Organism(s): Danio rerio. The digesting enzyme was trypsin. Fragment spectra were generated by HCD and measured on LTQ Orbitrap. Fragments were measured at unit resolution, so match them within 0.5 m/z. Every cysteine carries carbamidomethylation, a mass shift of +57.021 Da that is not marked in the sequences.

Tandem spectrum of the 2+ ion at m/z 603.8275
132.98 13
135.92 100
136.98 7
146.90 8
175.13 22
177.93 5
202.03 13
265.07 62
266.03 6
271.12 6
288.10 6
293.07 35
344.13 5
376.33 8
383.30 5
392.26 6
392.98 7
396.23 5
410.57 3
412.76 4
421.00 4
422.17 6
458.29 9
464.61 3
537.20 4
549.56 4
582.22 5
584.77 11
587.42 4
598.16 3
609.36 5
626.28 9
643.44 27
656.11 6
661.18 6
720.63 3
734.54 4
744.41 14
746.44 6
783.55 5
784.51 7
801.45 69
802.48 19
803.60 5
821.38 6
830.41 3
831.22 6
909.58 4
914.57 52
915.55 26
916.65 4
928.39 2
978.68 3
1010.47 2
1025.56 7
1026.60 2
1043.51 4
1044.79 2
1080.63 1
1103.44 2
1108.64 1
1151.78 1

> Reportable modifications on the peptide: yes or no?
No, none.

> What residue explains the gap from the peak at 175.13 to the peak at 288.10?
The residue matching the gap of 112.97 is leucine or isoleucine (L/I), residue mass 113.08.

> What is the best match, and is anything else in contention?
YELGTGQAVLR
Match confidence: firm
Next best: none

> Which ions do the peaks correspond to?
175.13 = y1, 265.07 = a2, 271.12 = y2-NH3, 288.10 = y2, 293.07 = b2, 458.29 = y4, 626.28 = y6-NH3, 643.44 = y6, 744.41 = y7, 784.51 = y8-NH3, 801.45 = y8, 802.48 = y8 13C, 914.57 = y9, 915.55 = y9 13C, 1025.56 = y10-H2O, 1043.51 = y10

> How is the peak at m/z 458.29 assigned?
m/z 458.29 represents y4, namely the last 4 residues (AVLR), charge 1+.

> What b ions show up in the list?
b2.

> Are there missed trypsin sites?
No, none.

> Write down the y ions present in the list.
y1, y2, y4, y6, y7, y8, y9 and y10.